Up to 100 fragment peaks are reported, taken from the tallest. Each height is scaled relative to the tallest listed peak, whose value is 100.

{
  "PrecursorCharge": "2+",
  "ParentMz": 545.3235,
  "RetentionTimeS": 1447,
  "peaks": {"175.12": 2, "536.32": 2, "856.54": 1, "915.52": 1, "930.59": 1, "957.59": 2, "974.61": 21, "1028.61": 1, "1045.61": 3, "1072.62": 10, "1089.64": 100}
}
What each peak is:
y1 175.12
y8 974.61
b8 915.52
y7-NH3 856.54
y8-NH3 957.59
precursor-H2O++ 536.32
precursor 1089.64
Match: DTSLIRKTR
Reliability: 90%
PTMs: none
Formula: C45H84N16O15
Theoretical neutral mass: 1088.6302 Da
Mass error: +2.1 ppm
Matched intensity: 89%
Bond coverage: 2 of 8
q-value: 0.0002
Observed mass: 1088.632 Da

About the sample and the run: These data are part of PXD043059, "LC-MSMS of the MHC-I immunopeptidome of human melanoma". Material from Homo sapiens was analysed. Sample conditions: extract: MHC class I immunoprecipitated peptides. Which protease was used? None; the peptides were measured undigested. The mass spectrometer used for acquisition was orbitrap.